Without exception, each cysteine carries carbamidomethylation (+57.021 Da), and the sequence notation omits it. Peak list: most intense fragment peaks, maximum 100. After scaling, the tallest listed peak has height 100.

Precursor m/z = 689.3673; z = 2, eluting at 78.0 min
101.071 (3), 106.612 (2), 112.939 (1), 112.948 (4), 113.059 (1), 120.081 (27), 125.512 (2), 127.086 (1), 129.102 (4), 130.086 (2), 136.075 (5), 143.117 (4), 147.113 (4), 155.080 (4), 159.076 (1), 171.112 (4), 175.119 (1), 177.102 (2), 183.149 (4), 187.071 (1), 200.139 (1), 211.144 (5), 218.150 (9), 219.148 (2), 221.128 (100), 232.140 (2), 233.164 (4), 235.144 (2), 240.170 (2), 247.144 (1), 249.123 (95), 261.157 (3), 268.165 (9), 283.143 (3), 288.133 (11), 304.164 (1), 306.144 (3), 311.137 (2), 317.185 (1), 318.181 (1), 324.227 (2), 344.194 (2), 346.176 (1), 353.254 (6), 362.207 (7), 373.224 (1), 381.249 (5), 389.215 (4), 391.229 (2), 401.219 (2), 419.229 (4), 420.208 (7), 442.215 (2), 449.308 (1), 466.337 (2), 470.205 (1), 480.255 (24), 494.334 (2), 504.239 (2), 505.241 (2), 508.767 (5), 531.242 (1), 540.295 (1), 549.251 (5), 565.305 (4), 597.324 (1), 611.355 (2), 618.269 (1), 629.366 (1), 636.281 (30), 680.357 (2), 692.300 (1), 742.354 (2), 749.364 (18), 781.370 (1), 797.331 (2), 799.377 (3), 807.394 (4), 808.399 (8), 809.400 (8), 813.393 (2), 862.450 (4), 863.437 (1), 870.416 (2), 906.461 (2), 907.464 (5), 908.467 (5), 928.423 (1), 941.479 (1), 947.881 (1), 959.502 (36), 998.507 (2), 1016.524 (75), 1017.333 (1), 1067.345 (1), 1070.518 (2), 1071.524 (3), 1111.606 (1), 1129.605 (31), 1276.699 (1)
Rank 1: TFIGPLISESDAK (confident)
Mods: none
Formula: C62H100N14O21
Theoretical neutral mass: 1376.7187 Da
Mass error: +0.9 ppm
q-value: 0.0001
Order not fixed by the main ion series: T1-F2, S10-D11
Assigned peaks: immonium F 120.081, internal-GP-28 127.086, y1-18 129.102, y1-17 130.086, internal-IG-28 143.117, y1 147.113, internal-GP 155.080, internal-IG 171.112, internal-PL-28 183.149, internal-DA 187.071, y2-18 200.139, internal-PL 211.144, y2 218.150, a2 221.128, b2 249.123, internal-IGP 268.165, internal-FIG 318.181, internal-PLI 324.227, b3-18 344.194, b3 362.207, internal-IGPL 381.249, b4-18 401.219, b4 419.229, y4 420.208, y9^2 480.255, y10^2 508.767, y5-18 531.242, y5 549.251, y11^2 565.305, b6-18 611.355, y6-18 618.269, b6 629.366, y6 636.281, prec-18^2 680.357, y7 749.364, y8 862.450, y9 959.502, y10-18 998.507, y10 1016.524, y11-18 1111.606, y11 1129.605
Likely also present: GTFYVGFVDGANK (2+), giving b2 159.076, y2 261.157, b3 306.144, y4 389.215, y5 504.239, y8 807.394, y9 906.461

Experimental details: Organism of origin: Marchantia polymorpha. Sample details: run type: fraction series; material: thallus with rhizoids; pooled conditions: Tak-1, Tak-2, Mpfer-1, Mpmri-1; extract: strong cation exchange fractionation; fraction: SCX fraction 6. Digested with trypsin. Mass spectrometer: Q Exactive Plus. Fragmentation method: HCD.